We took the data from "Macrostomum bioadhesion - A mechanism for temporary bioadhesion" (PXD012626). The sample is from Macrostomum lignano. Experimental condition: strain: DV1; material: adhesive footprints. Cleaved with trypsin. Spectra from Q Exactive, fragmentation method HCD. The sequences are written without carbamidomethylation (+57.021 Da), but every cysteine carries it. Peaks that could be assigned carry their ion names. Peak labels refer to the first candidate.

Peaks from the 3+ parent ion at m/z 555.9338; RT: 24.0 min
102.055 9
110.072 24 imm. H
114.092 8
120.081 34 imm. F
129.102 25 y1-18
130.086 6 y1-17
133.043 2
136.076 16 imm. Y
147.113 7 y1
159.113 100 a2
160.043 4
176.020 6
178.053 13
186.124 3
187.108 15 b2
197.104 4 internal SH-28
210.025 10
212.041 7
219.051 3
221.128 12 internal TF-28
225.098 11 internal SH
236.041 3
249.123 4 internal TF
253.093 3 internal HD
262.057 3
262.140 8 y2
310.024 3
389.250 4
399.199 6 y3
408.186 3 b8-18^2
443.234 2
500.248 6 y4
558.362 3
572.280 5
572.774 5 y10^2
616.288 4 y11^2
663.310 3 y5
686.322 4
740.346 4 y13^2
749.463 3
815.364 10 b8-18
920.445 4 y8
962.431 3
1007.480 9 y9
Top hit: SVTFSHSSGLYTHDK
Probability: 99%
Not ruled out: nothing close
PTMs: none | Formula: C73H108N20O25 | Explained intensity: 76% | Bond coverage: 10 of 14 | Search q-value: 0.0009 | Source protein: VWFA domain-containing protein (BOX15_Mlig022224g1, A0A267GJ37) | Observed mass: 1664.780 Da | Order not shown by the fragments: S1-V2, T3-F4, S8-L10